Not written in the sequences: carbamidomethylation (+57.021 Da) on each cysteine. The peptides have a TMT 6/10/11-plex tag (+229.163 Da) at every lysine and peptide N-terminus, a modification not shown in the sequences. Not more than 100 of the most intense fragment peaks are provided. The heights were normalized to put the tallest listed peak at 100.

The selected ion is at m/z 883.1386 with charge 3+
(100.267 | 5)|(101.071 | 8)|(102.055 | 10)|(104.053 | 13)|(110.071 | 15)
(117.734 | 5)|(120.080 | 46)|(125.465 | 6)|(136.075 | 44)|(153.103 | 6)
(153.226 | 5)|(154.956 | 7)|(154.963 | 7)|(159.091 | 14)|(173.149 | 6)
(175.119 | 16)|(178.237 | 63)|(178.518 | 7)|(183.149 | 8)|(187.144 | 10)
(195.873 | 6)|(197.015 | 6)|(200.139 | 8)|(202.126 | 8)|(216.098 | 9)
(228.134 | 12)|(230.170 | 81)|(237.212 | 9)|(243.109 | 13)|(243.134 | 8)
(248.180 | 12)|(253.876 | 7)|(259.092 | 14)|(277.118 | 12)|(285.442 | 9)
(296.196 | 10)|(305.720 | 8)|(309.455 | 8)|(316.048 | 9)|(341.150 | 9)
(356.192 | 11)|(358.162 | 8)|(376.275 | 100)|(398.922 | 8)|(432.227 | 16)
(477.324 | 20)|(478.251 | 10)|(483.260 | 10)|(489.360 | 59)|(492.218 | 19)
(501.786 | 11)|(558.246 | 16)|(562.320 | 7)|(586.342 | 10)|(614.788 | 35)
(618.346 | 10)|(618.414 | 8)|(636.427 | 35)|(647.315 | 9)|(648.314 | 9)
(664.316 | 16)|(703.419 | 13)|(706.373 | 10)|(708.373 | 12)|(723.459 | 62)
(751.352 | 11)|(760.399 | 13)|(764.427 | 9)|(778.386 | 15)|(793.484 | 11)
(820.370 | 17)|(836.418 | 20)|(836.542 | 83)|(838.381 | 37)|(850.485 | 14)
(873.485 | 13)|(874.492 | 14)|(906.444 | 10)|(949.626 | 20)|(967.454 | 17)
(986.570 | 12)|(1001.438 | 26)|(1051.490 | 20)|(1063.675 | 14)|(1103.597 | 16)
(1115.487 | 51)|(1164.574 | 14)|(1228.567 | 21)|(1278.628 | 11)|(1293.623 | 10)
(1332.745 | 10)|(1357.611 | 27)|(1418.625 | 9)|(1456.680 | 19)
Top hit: TM[Oxidation]ADSSYNLEVQNILSFLK (confidence 99%)
Molecular formula: C112[13C]8H193N25[15N]2O37S; Calculated monoisotopic mass: 2646.3980 Da; Intensity explained: 55%; Backbone bonds with an ion: 16 of 18; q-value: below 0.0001; Protein's organism: Felis catus; Observed mass: 2646.394 Da
Labelled peaks: y1 at 376.275; y5 at 836.542; whole tag at 230.170; y4 at 723.459; y2 at 489.360; b8 at 1115.487; immonium F at 120.080; immonium Y at 136.075; b6 at 838.381; y3 at 636.427; b10 at 1357.611; b7 at 1001.438; b9 at 1228.567; b8-CH4SO at 1051.490; y6 at 949.626; b11 at 1456.680; b6-H2O at 820.370; b4 at 664.316; y7 at 1063.675; b9-CH4SO at 1164.574; int. QN at 243.109; immonium M at 104.053; int. NL at 228.134; int. QNI at 356.192; b5 at 751.352; b2 at 478.251; immonium E at 102.055; int. NL-CO at 200.139; int. LE at 243.134; y3-H2O at 618.414; immonium Q at 101.071

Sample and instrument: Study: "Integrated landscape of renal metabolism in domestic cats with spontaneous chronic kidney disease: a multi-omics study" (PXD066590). The sample material stems from Felis catus. Experimental condition: material: kidney cortex. Digest: trypsin. Spectra were acquired on Orbitrap Fusion Lumos.